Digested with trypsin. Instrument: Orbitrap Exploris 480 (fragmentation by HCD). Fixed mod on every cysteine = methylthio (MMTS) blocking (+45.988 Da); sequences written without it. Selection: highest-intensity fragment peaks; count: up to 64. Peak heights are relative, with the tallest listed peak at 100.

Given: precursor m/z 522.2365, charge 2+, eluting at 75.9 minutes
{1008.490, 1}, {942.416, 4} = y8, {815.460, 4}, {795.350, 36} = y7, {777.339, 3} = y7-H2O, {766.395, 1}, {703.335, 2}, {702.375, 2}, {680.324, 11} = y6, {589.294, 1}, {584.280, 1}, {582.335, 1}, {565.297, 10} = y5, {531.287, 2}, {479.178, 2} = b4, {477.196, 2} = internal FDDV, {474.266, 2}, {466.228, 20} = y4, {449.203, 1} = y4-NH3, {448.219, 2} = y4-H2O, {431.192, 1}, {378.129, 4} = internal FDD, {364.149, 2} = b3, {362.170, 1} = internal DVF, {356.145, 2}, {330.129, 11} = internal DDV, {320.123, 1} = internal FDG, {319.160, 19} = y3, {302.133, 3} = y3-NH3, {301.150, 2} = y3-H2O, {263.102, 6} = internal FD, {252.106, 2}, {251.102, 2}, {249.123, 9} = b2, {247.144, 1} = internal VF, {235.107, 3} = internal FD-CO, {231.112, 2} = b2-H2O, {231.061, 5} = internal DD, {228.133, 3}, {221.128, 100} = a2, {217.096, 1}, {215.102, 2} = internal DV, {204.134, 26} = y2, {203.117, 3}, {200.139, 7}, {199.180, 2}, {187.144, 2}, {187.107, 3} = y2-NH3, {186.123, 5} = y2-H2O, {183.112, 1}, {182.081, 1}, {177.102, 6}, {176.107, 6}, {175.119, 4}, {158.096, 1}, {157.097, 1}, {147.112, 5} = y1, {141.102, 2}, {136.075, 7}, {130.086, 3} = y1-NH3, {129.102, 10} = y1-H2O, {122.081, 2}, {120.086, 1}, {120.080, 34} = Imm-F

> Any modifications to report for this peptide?
No reportable modification.

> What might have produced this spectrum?
TFDDVFDGK [high]

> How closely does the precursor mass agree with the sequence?
Theoretical m/z 522.2376; mass error -2.2 ppm.